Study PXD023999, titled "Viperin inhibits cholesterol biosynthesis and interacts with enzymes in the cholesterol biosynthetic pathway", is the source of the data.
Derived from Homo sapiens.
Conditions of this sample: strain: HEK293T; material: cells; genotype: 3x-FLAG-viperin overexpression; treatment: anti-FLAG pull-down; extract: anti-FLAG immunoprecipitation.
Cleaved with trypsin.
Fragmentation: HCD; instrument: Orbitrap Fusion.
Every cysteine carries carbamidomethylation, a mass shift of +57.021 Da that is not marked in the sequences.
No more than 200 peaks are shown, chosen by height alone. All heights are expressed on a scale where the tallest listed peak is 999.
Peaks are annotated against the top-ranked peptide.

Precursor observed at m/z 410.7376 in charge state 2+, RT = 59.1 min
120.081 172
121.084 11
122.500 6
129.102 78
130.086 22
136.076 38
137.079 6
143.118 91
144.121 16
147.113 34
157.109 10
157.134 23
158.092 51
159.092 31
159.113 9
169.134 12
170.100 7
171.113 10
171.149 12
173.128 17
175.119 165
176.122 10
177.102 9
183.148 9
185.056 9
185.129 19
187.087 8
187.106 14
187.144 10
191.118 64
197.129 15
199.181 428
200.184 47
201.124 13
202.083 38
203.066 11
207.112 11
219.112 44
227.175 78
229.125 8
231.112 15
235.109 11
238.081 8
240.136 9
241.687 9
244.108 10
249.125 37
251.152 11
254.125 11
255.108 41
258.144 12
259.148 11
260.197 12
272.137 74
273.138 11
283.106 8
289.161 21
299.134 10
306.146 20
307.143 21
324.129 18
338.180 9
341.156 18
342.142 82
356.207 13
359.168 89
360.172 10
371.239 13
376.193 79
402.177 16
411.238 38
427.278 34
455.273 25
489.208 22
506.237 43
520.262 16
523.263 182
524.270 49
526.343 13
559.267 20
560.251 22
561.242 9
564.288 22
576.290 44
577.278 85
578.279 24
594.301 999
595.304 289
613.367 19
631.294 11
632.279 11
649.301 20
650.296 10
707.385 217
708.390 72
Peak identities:
* 120.081 = imm. F
* 121.084 = imm. F iso1
* 157.109 = y1-H2O+
* 157.134 = int. IA-CO
* 158.092 = y1-NH3+
* 175.119 = y1+
* 176.122 = y1+ iso1
* 185.129 = int. IA
* 191.118 = int. AF-CO
* 199.181 = a2+
* 200.184 = a2+ iso1
* 202.083 = int. SN
* 207.112 = int. FS-CO
* 219.112 = int. AF
* 227.175 = b2+
* 235.109 = int. FS
* 272.137 = y2-NH3+
* 273.138 = y2-NH3+ iso1
* 289.161 = y2+
* 306.146 = int. AFS
* 359.168 = y3-NH3+
* 360.172 = y3-NH3+ iso1
* 376.193 = y3+
* 506.237 = y4-NH3+
* 523.263 = y4+
* 524.270 = y4+ iso1
* 576.290 = y5-H2O+
* 577.278 = y5-NH3+
* 578.279 = y5-NH3+ iso1
* 594.301 = y5+
* 595.304 = y5+ iso1
* 707.385 = y6+
* 708.390 = y6+ iso1
Top candidate: IIAFSNR
Estimated probability: 99%
Formula: C37H61N11O10; Monoisotopic mass: 819.4603 Da; Precursor error: +0.4 ppm; Cleavages seen: 6 of 6; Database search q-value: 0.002; Species: Homo sapiens; Peptide ends: one end was not made by the enzyme